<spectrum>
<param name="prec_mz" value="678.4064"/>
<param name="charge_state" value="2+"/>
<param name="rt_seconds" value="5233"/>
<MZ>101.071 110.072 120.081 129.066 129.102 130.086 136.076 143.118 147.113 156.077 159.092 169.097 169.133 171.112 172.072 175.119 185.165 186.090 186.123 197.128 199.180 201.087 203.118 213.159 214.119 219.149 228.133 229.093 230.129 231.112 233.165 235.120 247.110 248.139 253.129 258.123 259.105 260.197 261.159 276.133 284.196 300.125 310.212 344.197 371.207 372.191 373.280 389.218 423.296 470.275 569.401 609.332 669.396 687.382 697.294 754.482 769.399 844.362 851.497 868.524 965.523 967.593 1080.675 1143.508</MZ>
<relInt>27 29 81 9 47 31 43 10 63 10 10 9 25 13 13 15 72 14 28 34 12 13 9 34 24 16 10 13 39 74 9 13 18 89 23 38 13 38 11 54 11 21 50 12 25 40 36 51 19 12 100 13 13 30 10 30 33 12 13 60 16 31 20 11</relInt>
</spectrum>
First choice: QFLVNGQPVLLK, 0.65; alternatively QFLVNGQPVLIK, 0.35
Neutral mass: 1354.798 Da
Annotation for the first candidate: 101.071 [a1] | 120.081 [immonium F] | 129.102 [y1-H2O] | 130.086 [y1-NH3] | 147.113 [y1] | 169.133 [int PV-CO] | 172.072 [int NG] | 185.165 [int LV-CO] | 186.123 [int VN-CO] | 197.128 [int PV] | 213.159 [int LV] | 214.119 [int VN] | 233.165 [int FL-CO] | 248.139 [a2] | 258.123 [b2-H2O] | 259.105 [b2-NH3] | 260.197 [y2] | 261.159 [int FL] | 276.133 [b2] | 310.212 [int PVL] | 371.207 [b3-H2O] | 372.191 [b3-NH3] | 373.280 [y3] | 389.218 [b3] | 423.296 [int PVLL] | 470.275 [b4-H2O] | 569.401 [y5] | 669.396 [parent-H2O^2] | 754.482 [y7] | 769.399 [b7-H2O] | 851.497 [y8-NH3] | 868.524 [y8] | 965.523 [b9-H2O] | 967.593 [y9] | 1080.675 [y10]

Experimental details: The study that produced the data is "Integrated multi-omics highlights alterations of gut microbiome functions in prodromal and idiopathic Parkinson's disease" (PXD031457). The sample: organism: human gut metagenome; material: feces. Proteolysis: trypsin. For these measurements the instrument was Q Exactive HF.